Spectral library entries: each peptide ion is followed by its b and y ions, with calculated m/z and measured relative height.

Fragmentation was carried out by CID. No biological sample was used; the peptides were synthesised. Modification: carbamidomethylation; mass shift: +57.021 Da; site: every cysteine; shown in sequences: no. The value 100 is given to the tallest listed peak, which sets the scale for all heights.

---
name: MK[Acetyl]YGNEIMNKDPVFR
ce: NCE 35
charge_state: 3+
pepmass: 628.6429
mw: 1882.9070
mz: [302.153,438.240,465.217,503.761,518.309,560.303,633.336,683.810,710.356,765.324,791.888,875.473,876.941,878.408,1006.514]
intensity: [11,2,4,2,25,5,1,13,18,3,100,2,14,3,2]
ion: ["b2","y7 2+","b3","y8 2+","y4","y9 2+","y5","b11 2+","y12 2+","b6","y13 2+","y7","y14 2+","b7","y8"]

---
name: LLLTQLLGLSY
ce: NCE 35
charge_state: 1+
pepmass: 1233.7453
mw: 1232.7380
mz: [552.303,569.366,665.387,682.450,793.445,795.534,852.555,894.493,965.639,1007.577,1052.671]
intensity: [2,5,8,11,4,18,58,3,100,5,56]
ion: ["y5","b5","y6","b6","y7","b7","b8","y8","b9","y9","b10"]

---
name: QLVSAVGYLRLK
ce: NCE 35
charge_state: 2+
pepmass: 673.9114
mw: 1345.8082
mz: [242.150,341.218,416.298,499.287,503.806,529.382,553.340,598.356,600.859,609.882,655.377,692.445,749.467,848.535,919.572,1006.604,1087.626,1105.673,1200.710]
intensity: [10,19,10,14,14,19,29,10,19,5,10,19,100,43,19,67,14,33,10]
ion: ["b2","b3","y3","b5","y9 2+","y4","y10 2+","b6","b11 2+","y11 2+","b7","y5","y6","y7","y8","y9","b10","y10","b11"]

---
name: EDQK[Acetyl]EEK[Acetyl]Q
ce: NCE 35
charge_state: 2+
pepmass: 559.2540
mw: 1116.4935
mz: [245.077,272.124,317.182,373.135,401.167,437.219,446.225,486.219,494.733,543.241,575.267,672.284,745.373,801.326,873.431,971.432]
intensity: [1,5,62,4,2,11,82,37,26,46,13,100,8,62,2,99]
ion: ["b2","b4 2+","y2","b3","b6 2+","y6 2+","y3","b7 2+","y7 2+","b4","y4","b5","y5","b6","y6","b7"]

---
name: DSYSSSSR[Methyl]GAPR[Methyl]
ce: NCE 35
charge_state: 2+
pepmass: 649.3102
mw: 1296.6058
mz: [286.187,357.224,414.246,423.233,466.749,540.194,548.281,591.797,627.226,884.374,1012.433,1109.486]
intensity: [2,1,8,1,1,1,3,100,3,2,7,2]
ion: ["y2","y3","y4","y8 2+","y9 2+","b5","y10 2+","y11 2+","b6","b8","b10","b11"]

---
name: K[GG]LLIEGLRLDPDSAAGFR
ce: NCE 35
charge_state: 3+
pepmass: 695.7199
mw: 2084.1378
mz: [356.229,379.209,384.734,410.701,441.276,450.246,469.313,519.327,521.283,575.869,582.397,602.807,608.315,633.382,659.349,687.860,711.440,723.342,739.422,752.381,768.461,808.923,818.457,820.395,853.975,865.465,881.545,882.486,922.007,935.422,956.020,1048.506,1265.758]
intensity: [16,1,2,5,2,2,25,7,1,3,13,5,20,42,3,15,6,2,7,26,1,44,2,62,1,100,2,3,8,3,1,2,3]
ion: ["b2","y3","b6 2+","y8 2+","b7 2+","y4","b3","b8 2+","y5","b9 2+","b4","y11 2+","y6","b10 2+","y12 2+","y13 2+","b5","y7","b12 2+","y14 2+","b6","y15 2+","b14 2+","y8","b15 2+","y16 2+","b7","b16 2+","y17 2+","y9","b17 2+","y10","b10"]

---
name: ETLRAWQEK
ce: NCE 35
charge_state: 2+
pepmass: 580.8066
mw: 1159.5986
mz: [276.155,286.164,379.203,404.214,409.219,443.233,465.761,500.283,507.754,516.285,571.320,757.399,885.458,1014.500,1031.563]
intensity: [6,2,1,4,2,2,3,1,5,18,100,28,36,44,2]
ion: ["y2","b5 2+","b6 2+","y3","y6 2+","b7 2+","y7 2+","b4","b8 2+","y8 2+","b5","b6","b7","b8","y8"]

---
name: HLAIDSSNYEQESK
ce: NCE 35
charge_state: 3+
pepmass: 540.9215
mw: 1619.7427
mz: [234.145,251.150,275.653,310.648,319.169,322.187,363.187,392.180,419.706,435.271,449.201,491.246,492.717,501.238,550.298,565.759,620.289,629.789,637.330,685.807,694.310,724.362,737.826,783.352,838.405,897.395,984.427,1001.469]
intensity: [17,2,5,7,10,5,26,31,10,17,52,43,33,90,31,24,100,12,26,31,36,29,40,62,52,24,2,5]
ion: ["y2","b2","b5 2+","y5 2+","b6 2+","b3","y3","y6 2+","b8 2+","b4","y7 2+","y4","y8 2+","b9 2+","b5","b10 2+","y5","b11 2+","b6","y12 2+","b12 2+","b7","b13 2+","y6","b8","y7","y8","b9"]

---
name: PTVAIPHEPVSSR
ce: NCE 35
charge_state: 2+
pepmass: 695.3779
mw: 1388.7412
mz: [298.176,369.213,454.733,482.297,545.304,546.793,579.350,596.328,608.322,646.852,674.347,811.406,845.452,908.458,1021.543,1092.580,1191.648]
intensity: [4,21,12,18,11,4,1,3,1,2,3,2,4,100,7,3,1]
ion: ["b3","b4","y8 2+","b5","y5","y10 2+","b6","y11 2+","b12 2+","y12 2+","y6","y7","b8","y8","y9","y10","y11"]

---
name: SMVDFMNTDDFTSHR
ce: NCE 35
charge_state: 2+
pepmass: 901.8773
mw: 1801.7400
mz: [312.178,318.148,399.210,433.175,489.717,500.258,546.739,580.244,612.259,647.326,685.793,711.284,743.307,762.353,792.841,814.821,825.327,858.361,877.380,926.375,978.428,1041.402,1092.470,1156.429,1223.511,1303.497,1370.579,1404.545,1485.606,1491.577,1584.675,1628.636]
intensity: [6,2,14,5,2,24,7,13,12,48,55,15,55,48,39,5,14,10,38,6,53,14,100,20,80,5,29,2,26,1,3,16]
ion: ["y2","b3","y3","b4","y8 2+","y4","y9 2+","b5","y10 2+","y5","y11 2+","b6","y12 2+","y6","y13 2+","b14 2+","b7","y14 2+","y7","b8","y8","b9","y9","b10","y10","b11","y11","b12","y12","b13","y13","b14"]